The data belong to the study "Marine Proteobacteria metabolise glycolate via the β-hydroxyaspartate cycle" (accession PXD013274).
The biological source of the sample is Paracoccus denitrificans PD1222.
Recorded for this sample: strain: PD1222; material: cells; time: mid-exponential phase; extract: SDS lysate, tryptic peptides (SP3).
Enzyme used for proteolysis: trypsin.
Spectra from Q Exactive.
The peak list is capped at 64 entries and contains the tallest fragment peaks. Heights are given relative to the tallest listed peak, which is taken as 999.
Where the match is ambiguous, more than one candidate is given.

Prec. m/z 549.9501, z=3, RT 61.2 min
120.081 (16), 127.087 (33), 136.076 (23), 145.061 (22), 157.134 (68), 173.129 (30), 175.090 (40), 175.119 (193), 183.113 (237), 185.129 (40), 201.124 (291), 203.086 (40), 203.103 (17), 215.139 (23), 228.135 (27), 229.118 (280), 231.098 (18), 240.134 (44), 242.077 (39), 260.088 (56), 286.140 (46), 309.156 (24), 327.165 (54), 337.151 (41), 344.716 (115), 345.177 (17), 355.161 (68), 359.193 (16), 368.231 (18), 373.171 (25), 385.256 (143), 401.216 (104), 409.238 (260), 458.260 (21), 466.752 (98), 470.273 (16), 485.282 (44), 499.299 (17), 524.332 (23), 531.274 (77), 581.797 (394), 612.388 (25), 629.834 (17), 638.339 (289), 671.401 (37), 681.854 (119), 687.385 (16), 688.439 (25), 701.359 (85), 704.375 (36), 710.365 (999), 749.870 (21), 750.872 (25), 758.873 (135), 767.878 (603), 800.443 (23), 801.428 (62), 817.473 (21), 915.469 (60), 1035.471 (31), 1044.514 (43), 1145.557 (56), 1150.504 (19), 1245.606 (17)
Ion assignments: [(710.365, "y12^2"), (767.878, "y13^2"), (581.797, "y9^2"), (201.124, "a2"), (638.339, "y10^2"), (229.118, "b2"), (409.238, "y6^2"), (175.119, "y1"), (385.256, "y3"), (758.873, "y13-18^2"), (681.854, "y11^2"), (344.716, "y5^2"), (466.752, "y7^2"), (701.359, "y12-18^2"), (531.274, "y8^2"), (355.161, "b4-18"), (915.469, "y7-17"), (260.088, "int DGS"), (1145.557, "y9-17"), (286.140, "b3"), (1044.514, "y8-17"), (242.077, "int DGS-18"), (671.401, "y5-17"), (373.171, "b4"), (215.139, "int LT"), (800.443, "y6-17"), (524.332, "y4-17"), (145.061, "int GS"), (817.473, "y6"), (368.231, "y3-17"), (231.098, "int TE"), (345.177, "a4"), (203.103, "int TE-28"), (120.081, "Imm-F"), (359.193, "int GSLT")]
Candidates, best first:
  LDGSLTEDEFRPLR - confident
Modifications: none; Calculated mass: 1646.8264 Da; Mass error: +1.3 ppm; Matched intensity: 80%; Taxon: Paracoccus denitrificans; Neutral mass: 1646.828 Da